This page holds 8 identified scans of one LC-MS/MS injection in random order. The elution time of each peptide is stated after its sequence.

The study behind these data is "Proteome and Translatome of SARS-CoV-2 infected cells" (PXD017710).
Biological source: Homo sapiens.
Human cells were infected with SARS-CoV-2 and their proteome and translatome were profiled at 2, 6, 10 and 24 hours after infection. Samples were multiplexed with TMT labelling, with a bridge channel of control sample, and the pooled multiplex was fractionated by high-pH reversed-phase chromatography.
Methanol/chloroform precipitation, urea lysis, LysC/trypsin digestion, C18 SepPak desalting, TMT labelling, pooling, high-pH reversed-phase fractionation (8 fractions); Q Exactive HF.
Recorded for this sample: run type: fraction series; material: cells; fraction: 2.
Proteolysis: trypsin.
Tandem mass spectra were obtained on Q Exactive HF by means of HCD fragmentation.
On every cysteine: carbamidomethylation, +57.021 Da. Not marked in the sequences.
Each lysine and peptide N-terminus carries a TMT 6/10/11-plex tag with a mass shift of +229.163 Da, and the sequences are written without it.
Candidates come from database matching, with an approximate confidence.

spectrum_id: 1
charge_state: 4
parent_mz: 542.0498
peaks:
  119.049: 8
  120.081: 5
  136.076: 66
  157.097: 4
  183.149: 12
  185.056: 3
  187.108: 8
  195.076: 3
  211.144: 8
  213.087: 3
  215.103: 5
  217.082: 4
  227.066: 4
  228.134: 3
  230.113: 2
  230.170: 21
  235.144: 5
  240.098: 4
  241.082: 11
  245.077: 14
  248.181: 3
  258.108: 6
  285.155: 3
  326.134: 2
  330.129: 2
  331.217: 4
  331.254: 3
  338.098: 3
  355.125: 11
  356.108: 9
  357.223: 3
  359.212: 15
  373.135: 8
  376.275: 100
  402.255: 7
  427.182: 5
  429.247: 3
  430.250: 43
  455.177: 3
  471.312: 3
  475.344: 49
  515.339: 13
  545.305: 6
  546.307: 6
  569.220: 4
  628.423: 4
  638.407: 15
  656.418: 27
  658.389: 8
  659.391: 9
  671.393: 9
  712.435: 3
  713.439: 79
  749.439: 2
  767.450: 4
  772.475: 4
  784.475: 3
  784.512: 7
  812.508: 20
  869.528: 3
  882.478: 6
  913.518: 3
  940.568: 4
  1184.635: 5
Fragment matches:
136.076  immonium Y
157.097  GV internal
187.108  DV-CO internal
215.103  DV internal
217.082  ED-CO internal
227.066  ED-H2O internal
228.134  VQ internal
230.113  QE-CO internal
230.170  cleaved tag
240.098  QE-H2O internal
245.077  ED internal
258.108  QE internal
285.155  GVQ internal
330.129  DVD internal
331.217  a1
355.125  QED-H2O internal
359.212  b1
373.135  QED internal
376.275  y1
402.255  a2
430.250  b2
475.344  y2
515.339  a3
628.423  a4
638.407  y3
656.418  b4
713.439  b5
749.439  y4-H2O
767.450  y4
784.512  a6
812.508  b6
882.478  y5
940.568  b7
1184.635  b9
Potential peptides:
#1 EALLGVQEDVDEYVK (confidence 99%)
RT: 113.2 min

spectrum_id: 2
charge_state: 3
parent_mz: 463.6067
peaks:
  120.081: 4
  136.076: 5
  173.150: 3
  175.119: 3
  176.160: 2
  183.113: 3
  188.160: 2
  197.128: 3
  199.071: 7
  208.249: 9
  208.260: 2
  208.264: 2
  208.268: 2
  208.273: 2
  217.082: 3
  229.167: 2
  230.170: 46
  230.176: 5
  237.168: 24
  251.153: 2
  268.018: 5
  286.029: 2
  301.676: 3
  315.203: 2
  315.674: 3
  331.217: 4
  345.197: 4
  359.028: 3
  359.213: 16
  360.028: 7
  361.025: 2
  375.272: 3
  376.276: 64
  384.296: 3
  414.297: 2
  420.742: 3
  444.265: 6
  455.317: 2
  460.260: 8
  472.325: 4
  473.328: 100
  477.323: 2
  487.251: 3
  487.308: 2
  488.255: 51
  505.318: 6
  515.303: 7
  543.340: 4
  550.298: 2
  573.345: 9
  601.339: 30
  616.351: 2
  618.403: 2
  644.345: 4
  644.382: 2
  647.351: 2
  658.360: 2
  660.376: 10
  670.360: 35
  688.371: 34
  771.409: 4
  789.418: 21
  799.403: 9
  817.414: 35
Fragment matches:
197.128  VP internal
199.071  SE-H2O internal
217.082  SE internal
230.170  cleaved tag
237.168  y2^2
331.217  a1
359.213  b1
376.276  y1
455.317  y2-H2O
460.260  a2
473.328  y2
488.255  b2
573.345  a3
601.339  b3
660.376  a4
670.360  b4-H2O
688.371  b4
789.418  a5
799.403  b5-H2O
817.414  b5
Potential peptides:
#1 EELSEVPK (confidence 99%)
RT: 52.0 min

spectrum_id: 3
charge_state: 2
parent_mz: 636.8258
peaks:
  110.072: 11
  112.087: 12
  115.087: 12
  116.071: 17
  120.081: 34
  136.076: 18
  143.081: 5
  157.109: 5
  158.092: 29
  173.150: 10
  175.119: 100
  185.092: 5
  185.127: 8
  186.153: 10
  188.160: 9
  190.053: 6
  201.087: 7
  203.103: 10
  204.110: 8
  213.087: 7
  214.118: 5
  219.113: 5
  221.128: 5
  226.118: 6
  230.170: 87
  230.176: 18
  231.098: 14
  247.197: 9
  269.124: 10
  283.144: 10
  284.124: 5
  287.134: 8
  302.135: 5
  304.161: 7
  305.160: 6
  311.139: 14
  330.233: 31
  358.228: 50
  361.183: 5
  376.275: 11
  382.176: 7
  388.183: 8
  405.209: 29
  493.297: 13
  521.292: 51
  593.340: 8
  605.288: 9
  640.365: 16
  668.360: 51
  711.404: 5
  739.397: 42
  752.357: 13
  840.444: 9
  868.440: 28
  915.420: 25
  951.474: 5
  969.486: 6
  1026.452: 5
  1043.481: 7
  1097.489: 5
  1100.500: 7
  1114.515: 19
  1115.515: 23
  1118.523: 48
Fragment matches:
112.087  immonium R-NH3
120.081  immonium F
136.076  immonium Y
157.109  y1-H2O
158.092  y1-NH3
175.119  y1
201.087  AE internal
203.103  ET-CO internal
213.087  ET-H2O internal
219.113  FA internal
230.170  cleaved tag
231.098  ET internal
283.144  YF-CO internal
284.124  AET-H2O internal
287.134  y2-NH3
302.135  AET internal
304.161  y2
311.139  YF internal
330.233  a1
358.228  b1
382.176  YFA internal
388.183  y3-NH3
405.209  y3
493.297  a2
521.292  b2
605.288  y5
640.365  a3
668.360  b3
711.404  a4
739.397  b4
752.357  y6
840.444  a5
868.440  b5
915.420  y7
951.474  b6-H2O
969.486  b6
Potential peptides:
#1 QYFAETER (confidence 99%)
RT: 32.2 min

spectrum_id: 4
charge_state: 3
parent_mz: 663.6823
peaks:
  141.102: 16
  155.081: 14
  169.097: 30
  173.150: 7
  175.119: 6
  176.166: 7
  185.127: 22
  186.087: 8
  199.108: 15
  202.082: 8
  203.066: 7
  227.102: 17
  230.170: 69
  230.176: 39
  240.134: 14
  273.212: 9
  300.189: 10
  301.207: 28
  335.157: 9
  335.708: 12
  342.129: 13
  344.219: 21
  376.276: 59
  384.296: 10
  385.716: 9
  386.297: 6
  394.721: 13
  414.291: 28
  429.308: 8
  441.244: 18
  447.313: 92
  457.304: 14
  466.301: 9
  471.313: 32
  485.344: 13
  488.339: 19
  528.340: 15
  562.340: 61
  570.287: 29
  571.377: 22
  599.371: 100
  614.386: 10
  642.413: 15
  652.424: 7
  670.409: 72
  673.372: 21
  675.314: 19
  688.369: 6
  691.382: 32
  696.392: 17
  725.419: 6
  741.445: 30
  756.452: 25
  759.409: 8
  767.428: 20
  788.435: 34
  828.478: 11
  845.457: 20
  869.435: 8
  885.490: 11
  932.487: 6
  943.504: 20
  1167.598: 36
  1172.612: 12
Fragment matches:
155.081  GP internal
186.087  GQ internal
199.108  PE-CO internal
202.082  NS internal
203.066  SD internal
227.102  PE internal
230.170  cleaved tag
273.212  a1
301.207  b1
342.129  PED internal
376.276  y1
385.716  y5-H2O^2
386.297  a2
394.721  y5^2
414.291  b2
447.313  y2
471.313  b3
562.340  y3
571.377  a4
599.371  b4
642.413  a5
670.409  b5
673.372  y4-H2O
691.382  y4
741.445  b6
788.435  y5
828.478  b7
845.457  y6
932.487  y7
943.504  b8
Potential peptides:
#1 ALGQAASDNSGPEDAK (confidence 99%)
RT: 38.7 min

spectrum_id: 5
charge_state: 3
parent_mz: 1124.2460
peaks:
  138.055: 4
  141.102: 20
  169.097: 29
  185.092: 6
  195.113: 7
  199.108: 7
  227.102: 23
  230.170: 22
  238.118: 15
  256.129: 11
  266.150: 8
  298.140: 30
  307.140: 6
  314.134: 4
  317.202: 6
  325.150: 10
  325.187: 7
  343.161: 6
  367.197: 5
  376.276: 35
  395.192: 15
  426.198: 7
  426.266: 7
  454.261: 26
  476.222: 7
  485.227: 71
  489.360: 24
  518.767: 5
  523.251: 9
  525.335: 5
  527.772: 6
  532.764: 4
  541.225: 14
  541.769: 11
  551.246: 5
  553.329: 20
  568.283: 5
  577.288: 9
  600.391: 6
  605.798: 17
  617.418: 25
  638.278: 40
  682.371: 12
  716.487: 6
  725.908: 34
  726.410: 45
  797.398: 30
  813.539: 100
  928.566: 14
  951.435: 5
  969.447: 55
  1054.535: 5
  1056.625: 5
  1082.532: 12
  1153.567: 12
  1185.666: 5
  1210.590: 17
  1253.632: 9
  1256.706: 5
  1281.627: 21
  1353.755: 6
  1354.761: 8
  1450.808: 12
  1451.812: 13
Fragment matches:
141.102  AP-CO internal
169.097  AP internal
185.092  SP internal
195.113  PP internal
199.108  PE-CO internal
227.102  PE internal
230.170  cleaved tag
238.118  PAS-H2O internal
256.129  PAS internal
266.150  APP internal
298.140  PEA internal
314.134  SPE internal
317.202  b1
325.187  PVQ internal
343.161  PASS internal
376.276  y1
395.192  PEAP internal
426.198  PAEQ internal
426.266  a2
454.261  b2
476.222  b7-H2O^2
485.227  b7^2
489.360  y2
523.251  PPAEQ internal
525.335  a3
532.764  b8-H2O^2
541.225  PAEQD internal
541.769  b8^2
553.329  b3
568.283  b9-H2O^2
577.288  b9^2
600.391  y3-NH3
605.798  b10^2
617.418  y3
638.278  PPAEQD internal
682.371  b4
716.487  y4
725.908  y11^2
726.410  y11^2 M+1
797.398  b5
813.539  y5
928.566  y6
951.435  b7-H2O
969.447  b7
1054.535  a8
1056.625  y7
1082.532  b8
1153.567  b9
1185.666  y8
1210.590  b10
1253.632  a11
1256.706  y9
1281.627  b11
1353.755  y10
1354.761  y10 M+1
1450.808  y11
1451.812  y11 M+1
Potential peptides:
#1 SHVEDGDIAGAPASSPEAPPAEQDPVQLK (confidence 99%)
RT: 72.7 min

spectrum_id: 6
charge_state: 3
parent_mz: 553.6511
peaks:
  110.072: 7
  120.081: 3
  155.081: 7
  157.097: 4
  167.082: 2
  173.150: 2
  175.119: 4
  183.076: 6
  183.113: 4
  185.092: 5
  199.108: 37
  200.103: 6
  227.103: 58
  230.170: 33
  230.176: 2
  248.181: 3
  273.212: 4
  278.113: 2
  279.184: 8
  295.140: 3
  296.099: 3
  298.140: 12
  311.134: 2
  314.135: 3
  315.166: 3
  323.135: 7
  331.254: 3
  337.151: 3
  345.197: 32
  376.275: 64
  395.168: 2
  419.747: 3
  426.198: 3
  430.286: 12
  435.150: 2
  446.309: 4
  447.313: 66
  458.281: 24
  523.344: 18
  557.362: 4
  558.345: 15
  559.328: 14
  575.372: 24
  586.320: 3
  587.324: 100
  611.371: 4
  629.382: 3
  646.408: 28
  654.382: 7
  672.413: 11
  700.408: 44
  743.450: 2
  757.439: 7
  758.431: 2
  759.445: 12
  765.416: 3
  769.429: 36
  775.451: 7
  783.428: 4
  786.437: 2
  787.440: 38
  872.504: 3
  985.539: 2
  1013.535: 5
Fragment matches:
157.097  SP-CO internal
167.082  SP-H2O internal
185.092  SP internal
199.108  PE-CO internal
200.103  AQ internal
227.103  PE internal
230.170  cleaved tag
298.140  PEA internal
314.135  SPE internal
345.197  b1
376.275  y1
426.198  PEAQ internal
430.286  a2
447.313  y2
458.281  b2
557.362  y3-H2O
558.345  y3-NH3
559.328  a3
575.372  y3
587.324  b3
629.382  y4-NH3
646.408  y4
672.413  a4
700.408  b4
757.439  y5-H2O
758.431  y5-NH3
759.445  a5
769.429  b5-H2O
775.451  y5
787.440  b5
872.504  y6
985.539  a7
1013.535  b7
Potential peptides:
#1 DIELSPEAQAK (confidence 99%)
RT: 63.7 min

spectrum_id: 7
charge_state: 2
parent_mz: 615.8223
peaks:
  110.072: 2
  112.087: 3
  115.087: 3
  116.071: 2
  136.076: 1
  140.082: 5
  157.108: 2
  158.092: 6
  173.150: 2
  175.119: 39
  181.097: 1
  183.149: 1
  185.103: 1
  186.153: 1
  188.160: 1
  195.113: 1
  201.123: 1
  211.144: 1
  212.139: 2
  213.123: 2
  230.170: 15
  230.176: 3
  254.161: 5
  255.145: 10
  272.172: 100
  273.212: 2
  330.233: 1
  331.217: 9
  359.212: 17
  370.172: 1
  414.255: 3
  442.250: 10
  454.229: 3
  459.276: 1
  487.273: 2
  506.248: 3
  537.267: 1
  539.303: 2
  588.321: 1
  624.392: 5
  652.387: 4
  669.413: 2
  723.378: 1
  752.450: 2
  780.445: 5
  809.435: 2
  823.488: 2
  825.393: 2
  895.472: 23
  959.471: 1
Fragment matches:
112.087  immonium R-NH3
157.108  y1-H2O
158.092  y1-NH3
175.119  y1
183.149  PL-CO internal
211.144  PL internal
230.170  cleaved tag
254.161  y2-H2O
255.145  y2-NH3
272.172  y2
331.217  a1
359.212  b1
370.172  y3-NH3
442.250  b2-CH4SO
454.229  PLQD internal
506.248  b2
539.303  b3-CH4SO
652.387  b4-CH4SO
780.445  b5-CH4SO
895.472  b6-CH4SO
959.471  b6
Potential peptides:
#1 EM[+15.9949]PLQDPR (confidence 99%)
RT: 20.8 min

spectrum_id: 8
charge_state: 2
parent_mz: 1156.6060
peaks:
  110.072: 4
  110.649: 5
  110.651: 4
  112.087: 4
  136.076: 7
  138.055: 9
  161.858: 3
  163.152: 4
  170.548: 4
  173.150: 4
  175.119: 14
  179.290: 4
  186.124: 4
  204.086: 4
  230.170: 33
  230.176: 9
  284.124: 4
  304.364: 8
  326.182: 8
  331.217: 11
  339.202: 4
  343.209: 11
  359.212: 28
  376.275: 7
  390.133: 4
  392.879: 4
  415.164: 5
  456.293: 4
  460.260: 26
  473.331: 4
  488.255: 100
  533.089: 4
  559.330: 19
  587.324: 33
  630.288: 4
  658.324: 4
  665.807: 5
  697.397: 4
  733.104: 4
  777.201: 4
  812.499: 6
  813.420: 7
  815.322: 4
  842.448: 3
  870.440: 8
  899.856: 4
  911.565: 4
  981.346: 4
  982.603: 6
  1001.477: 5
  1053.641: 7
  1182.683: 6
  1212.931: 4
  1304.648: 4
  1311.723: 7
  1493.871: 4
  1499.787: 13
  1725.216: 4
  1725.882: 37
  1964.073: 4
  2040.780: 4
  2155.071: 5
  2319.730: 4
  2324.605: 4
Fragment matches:
112.087  immonium R-NH3
175.119  y1
230.170  cleaved tag
284.124  PEG internal
326.182  y3-NH3
331.217  a1
343.209  y3
359.212  b1
390.133  MEE internal
415.164  PEGM internal
456.293  y4
460.260  a2
488.255  b2
559.330  a3
587.324  b3
812.499  y8
813.420  b5
842.448  a6
870.440  b6
911.565  y9
982.603  y10
1001.477  b7
1053.641  y11
1182.683  y12
1311.723  y13
1499.787  y15
1725.882  y17
Potential peptides:
#1 EEVPEGMEEAAVASVVLPAR (confidence 99%)
RT: 115.2 min